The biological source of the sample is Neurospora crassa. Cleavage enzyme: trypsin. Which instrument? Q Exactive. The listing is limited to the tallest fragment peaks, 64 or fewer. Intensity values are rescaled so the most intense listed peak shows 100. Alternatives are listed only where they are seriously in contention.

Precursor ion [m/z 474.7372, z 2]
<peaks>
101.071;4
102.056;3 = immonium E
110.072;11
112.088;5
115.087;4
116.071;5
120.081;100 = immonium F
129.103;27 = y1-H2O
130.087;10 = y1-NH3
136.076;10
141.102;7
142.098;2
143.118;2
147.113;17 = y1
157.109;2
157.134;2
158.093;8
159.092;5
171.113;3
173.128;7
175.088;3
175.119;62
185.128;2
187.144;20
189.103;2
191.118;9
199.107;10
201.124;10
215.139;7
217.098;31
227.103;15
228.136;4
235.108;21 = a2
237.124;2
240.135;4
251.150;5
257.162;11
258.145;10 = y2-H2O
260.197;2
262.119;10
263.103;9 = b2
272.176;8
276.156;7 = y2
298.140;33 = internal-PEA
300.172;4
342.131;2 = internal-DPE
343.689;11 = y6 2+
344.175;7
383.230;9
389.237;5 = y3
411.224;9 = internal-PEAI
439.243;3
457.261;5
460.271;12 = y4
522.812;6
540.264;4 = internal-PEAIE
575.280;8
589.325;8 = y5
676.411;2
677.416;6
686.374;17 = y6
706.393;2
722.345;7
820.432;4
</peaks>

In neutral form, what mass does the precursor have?
The value is 947.460 Da, the product of (m/z − 1.00728) and 2.

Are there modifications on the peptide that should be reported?
None to report.

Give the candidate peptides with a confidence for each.
FDPEAIEK
Est. probability: 0.99
Lower-ranked matches: none close

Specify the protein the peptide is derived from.
Protein disulfide-isomerase (NCU09223, Q7S399), residues 213 to 220.

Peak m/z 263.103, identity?
Ion b2 is the peak at m/z 263.103: the first 2 residues (FD), charge 1+.